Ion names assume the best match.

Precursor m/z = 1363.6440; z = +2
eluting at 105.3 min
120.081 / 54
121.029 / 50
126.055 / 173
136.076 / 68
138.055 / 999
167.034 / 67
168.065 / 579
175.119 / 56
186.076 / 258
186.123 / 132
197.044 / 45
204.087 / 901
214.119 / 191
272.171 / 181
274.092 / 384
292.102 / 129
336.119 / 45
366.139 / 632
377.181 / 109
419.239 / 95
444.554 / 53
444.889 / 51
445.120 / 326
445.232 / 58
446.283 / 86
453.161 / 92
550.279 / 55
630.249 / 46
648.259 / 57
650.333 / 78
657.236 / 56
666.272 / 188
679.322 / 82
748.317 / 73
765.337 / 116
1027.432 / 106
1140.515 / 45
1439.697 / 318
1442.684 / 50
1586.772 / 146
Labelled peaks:
- 120.08: F immonium
- 136.08: Y immonium
- 175.12: y1
- 186.12: a2
- 214.12: b2
- 272.17: y2
- 377.18: b3
- 419.24: y3
- 453.16: internal YSSD
- 550.28: y4
- 648.26: b6-H2O
- 666.27: b6
- 679.32: y5
- 765.34: b7
- 1027.43: b9
- 1140.52: b10
- 1439.70: y12
- 1586.77: y13
Top candidate: [+57.0215]-GVYSSDVFDIFPGTYQTLEMFPR
How sure: more likely than not, 70%

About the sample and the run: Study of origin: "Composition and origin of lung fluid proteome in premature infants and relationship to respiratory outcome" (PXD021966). Sample species: Homo sapiens. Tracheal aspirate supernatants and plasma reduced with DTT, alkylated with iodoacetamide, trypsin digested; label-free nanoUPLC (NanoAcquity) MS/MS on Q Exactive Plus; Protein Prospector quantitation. Conditions of this sample: material: blood plasma; clinical group: intubated premature infant with lung injury. Digestion was done with trypsin. Spectra were acquired by HCD fragmentation.